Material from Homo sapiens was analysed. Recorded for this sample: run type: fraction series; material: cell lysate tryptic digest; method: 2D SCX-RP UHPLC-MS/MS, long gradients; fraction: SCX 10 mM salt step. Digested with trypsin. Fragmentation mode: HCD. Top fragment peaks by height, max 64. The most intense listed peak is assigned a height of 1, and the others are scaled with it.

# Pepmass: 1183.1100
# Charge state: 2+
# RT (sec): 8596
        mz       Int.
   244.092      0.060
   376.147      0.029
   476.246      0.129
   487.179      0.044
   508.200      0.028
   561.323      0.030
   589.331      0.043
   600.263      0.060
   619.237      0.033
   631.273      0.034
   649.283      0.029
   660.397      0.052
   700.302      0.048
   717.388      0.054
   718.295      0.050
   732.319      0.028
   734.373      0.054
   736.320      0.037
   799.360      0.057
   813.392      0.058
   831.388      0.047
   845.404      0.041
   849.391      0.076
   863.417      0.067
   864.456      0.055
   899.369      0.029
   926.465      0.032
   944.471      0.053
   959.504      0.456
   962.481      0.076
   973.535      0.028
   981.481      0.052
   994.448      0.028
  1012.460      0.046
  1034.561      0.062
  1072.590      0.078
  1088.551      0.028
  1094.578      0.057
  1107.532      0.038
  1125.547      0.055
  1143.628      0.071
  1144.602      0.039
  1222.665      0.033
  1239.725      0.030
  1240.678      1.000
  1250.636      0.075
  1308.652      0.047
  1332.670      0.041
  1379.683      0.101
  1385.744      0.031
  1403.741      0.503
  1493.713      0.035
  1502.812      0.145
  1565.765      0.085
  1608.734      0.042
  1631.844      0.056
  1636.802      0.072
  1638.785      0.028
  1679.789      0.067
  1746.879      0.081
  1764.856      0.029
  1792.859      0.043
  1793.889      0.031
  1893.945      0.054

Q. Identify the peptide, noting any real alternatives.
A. LLSSAFDEVYPALPSDVQ(deam)TAIK (near certain, 99%)

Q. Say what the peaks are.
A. y5 561.323, y6 +V 660.397, y9 +PSD 959.504, y10 +L 1072.590, y11 +A 1143.628, y12 +P 1240.678, y13 +Y 1403.741, y14 +V 1502.812, y15 +E 1631.844, y16 +D 1746.879, y17 +F 1893.945, b7 734.373, b8 +E 863.417, b9 +V 962.481, b10 +Y 1125.547, y12-H2O 1222.665, y13-H2O 1385.744, b8-H2O 845.404, b9-H2O 944.471, b10-H2O 1107.532

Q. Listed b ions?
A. b7, b8, b9 and b10.

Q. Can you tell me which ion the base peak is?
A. At m/z 1240.678 the ion is y12, which denotes the last 12 residues (PALPSDVQTAIK), charge 1+.

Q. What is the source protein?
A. Importin-5 (IPO5, O00410), residues 69 to 90.